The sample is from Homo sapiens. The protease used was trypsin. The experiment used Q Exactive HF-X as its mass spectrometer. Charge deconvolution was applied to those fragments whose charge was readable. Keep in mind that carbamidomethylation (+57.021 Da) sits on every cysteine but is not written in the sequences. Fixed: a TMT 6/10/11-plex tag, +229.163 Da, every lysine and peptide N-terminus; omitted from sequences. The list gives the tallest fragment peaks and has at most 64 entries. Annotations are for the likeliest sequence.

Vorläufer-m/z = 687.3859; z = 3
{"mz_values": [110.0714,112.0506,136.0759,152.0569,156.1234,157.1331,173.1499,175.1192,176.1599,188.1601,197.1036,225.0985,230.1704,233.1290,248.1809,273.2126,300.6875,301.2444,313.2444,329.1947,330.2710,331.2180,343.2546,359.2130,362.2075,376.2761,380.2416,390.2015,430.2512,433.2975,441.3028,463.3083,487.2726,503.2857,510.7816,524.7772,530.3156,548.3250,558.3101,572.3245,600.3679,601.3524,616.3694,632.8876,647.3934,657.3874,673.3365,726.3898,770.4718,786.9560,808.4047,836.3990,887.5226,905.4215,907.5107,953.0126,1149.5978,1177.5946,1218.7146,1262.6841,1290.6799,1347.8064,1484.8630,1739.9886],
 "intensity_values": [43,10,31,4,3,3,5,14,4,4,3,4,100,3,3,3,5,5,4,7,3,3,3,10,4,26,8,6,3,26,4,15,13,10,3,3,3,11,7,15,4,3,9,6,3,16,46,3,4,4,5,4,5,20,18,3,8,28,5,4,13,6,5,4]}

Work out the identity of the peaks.
110.0714 [imm. H], 230.1704 [intact tag], 300.6875 [y(3)²⁺], 329.1947 [y(4)²⁺], 376.2761 [y(1)], 380.2416 [b(3)²⁺], 463.3083 [y(2)], 524.7772 [b(5)²⁺], 600.3679 [y(3)], 657.3874 [y(4)], 770.4718 [y(5)], 1149.5978 [a(6)], 1177.5946 [b(6)], 1262.6841 [a(7)], 1290.6799 [b(7)]

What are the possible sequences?
* KGDECELLGHSK - secure

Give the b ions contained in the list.
b3, b5, b6 and b7.

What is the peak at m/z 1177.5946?
The peak at m/z 1177.5946 is b(6): the first 6 residues (KGDECE), charge 1+.

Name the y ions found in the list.
y1, y2, y3, y4 and y5.

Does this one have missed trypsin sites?
1; cleavage was missed after K1.